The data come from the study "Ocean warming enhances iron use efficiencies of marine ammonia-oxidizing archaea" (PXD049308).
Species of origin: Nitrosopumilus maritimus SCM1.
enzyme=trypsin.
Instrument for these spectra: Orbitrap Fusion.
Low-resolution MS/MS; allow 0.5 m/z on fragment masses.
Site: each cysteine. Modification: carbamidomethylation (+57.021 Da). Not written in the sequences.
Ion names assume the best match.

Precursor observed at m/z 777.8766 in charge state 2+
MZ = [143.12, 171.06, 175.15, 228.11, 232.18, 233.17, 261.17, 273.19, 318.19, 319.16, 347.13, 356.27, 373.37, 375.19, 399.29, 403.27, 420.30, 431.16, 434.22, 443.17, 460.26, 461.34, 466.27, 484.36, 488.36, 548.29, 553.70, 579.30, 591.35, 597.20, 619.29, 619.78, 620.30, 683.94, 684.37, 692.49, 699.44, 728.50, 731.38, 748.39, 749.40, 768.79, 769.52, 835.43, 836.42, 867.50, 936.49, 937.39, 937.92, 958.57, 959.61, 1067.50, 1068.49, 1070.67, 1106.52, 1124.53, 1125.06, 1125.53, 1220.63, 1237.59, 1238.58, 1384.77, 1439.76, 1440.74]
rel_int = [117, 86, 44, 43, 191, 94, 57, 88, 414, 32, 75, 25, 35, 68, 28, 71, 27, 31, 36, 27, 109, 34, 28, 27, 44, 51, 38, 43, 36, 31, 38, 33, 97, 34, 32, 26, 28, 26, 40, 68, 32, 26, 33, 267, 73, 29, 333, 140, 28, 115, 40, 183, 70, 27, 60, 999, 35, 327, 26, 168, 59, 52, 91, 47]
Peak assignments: a2 at 143.12, b2 at 171.06, y1 at 175.15, y2 at 232.18, b3 at 318.19, y3 at 347.13, a4 at 403.27, b4 at 431.16, y4-NH3 at 443.17, y4 at 460.26, y4 13C at 461.34, b5 at 488.36, a6 at 591.35, y5 at 620.30, a7 at 692.49, y6-NH3 at 731.38, y6 at 748.39, y7 at 835.43, y7 13C at 836.42, y8 at 936.49, y8 13C at 937.39, y9 at 1067.50, y9 13C at 1068.49, y10-H2O at 1106.52, y10 at 1124.53, y11-NH3 at 1220.63, y11 at 1237.59, y11 13C at 1238.58, y12 at 1384.77
Likeliest peptide: GIFLGMTSQCIDGR 0.99
PTMs: only the fixed ones; Chemical formula: C65H107N19O21S2; Matched intensity: 69%; Bond coverage: 12 of 13; Species: Nitrosopumilus maritimus; Observed mass: 1553.739 Da; Order taken from the database: G1-I2